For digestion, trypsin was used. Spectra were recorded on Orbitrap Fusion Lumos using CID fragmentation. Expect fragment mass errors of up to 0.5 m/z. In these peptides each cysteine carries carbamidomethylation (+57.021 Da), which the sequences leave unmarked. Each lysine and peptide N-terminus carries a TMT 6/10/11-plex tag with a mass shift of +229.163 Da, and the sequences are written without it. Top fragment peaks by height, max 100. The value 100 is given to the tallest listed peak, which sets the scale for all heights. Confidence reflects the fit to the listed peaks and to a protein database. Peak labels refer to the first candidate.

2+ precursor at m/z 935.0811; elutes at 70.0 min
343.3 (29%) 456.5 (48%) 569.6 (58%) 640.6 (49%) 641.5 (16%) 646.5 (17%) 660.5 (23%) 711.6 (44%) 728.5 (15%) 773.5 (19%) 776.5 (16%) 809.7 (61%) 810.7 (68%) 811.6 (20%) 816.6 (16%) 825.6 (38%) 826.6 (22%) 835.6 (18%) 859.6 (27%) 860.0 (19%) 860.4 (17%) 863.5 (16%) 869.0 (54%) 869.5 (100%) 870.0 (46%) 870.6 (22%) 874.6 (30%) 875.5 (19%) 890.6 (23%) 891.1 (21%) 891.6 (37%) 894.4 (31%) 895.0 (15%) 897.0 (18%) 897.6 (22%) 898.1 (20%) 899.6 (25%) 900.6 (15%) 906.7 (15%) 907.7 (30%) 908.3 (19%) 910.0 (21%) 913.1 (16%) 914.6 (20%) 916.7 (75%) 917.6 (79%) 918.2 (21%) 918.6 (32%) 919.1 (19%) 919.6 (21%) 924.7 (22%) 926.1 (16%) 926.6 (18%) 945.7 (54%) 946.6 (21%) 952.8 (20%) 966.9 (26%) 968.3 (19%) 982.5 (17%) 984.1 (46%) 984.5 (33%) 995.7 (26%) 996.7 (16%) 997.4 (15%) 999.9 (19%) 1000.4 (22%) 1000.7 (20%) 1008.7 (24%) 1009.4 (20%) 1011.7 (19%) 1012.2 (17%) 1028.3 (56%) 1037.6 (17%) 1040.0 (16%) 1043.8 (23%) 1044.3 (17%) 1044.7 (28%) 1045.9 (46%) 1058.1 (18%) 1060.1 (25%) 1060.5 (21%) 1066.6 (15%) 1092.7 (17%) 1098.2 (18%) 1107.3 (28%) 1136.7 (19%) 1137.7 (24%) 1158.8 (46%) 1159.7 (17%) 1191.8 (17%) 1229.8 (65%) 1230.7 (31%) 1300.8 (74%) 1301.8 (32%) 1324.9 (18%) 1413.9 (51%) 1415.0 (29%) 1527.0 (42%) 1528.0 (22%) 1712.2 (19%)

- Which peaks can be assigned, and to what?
  343.3 = b1, 456.5 = b2, 569.6 = b3, 640.6 = b4, 641.5 = b4 isotope, 660.5 = y6, 711.6 = b5, 773.5 = y7, 825.6 = b6, 826.6 = b6 isotope, 874.6 = y8, 875.5 = y8 isotope, 906.7 = b7-H2O, 907.7 = b7-NH3, 924.7 = b7, 926.1 = precursor-H2O(2+), 945.7 = y9, 946.6 = y9 isotope, 995.7 = b8, 996.7 = b8 isotope, 1044.7 = y10, 1158.8 = y11, 1159.7 = y11 isotope, 1191.8 = b10-H2O, 1229.8 = y12, 1230.7 = y12 isotope, 1300.8 = y13, 1301.8 = y13 isotope, 1413.9 = y14, 1415.0 = y14 isotope, 1527.0 = y15, 1528.0 = y15 isotope

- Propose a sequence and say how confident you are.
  {"LLLAANVATLGLLMAR": "very strong"}

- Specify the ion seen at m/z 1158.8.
  For m/z 1158.8, the assignment is y11: the last 11 residues (NVATLGLLMAR), charge 1+.

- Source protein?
  Neurochondrin (Ncdn, Q9Z0E0), residues 563 to 578.

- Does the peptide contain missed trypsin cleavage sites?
  No missed sites.